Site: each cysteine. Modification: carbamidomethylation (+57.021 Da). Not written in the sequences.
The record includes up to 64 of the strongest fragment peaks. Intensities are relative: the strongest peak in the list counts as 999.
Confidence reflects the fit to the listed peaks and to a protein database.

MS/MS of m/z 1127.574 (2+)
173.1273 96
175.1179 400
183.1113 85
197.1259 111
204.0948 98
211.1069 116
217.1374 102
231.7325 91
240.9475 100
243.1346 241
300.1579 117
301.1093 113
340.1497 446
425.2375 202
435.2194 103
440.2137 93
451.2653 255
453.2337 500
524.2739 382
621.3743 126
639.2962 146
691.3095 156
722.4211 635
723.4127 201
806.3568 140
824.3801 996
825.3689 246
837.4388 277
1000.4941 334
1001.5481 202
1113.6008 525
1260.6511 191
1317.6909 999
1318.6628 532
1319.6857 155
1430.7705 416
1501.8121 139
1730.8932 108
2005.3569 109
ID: (-17.03)-QVELADNALGFLYDTGLYLR 99%
Mods: cyclisation to pyroglutamate on the N-terminus | Calculated monoisotopic mass: 2253.1317 Da | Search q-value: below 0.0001 | Species: Mycobacterium tuberculosis | Residues whose order the peaks leave open: Q1-V2, G16-L17, Y18-L19
Labelled peaks: {"y(1)": 175.1179, "y(3)": 451.2653, "y(5)": 621.3743, "y(6)": 722.4211, "y(7)": 837.4388, "y(8)": 1000.4941, "y(9)": 1113.6008, "y(10)": 1260.6511, "y(11)": 1317.6909, "y(12)": 1430.7705, "y(13)": 1501.8121, "y(15)": 1730.8932, "b(2)": 211.1069, "b(3)": 340.1497, "b(4)": 453.2337, "b(5)": 524.2739, "b(6)": 639.2962, "b(8)": 824.3801, "b(4)-H2O": 435.2194, "b(8)-H2O": 806.3568, "a(2)": 183.1113, "a(4)": 425.2375, "internal EL": 243.1346, "internal LAD": 300.1579}

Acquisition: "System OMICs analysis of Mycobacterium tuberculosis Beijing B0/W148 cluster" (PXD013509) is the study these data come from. In terms of species, the sample is from Mycobacterium tuberculosis. Sample details: material: cells; medium: Middlebrook 7H9 with OADC; extract: whole-cell lysate, in-gel trypsin digest. enzyme=trypsin. Instrument | Q Exactive.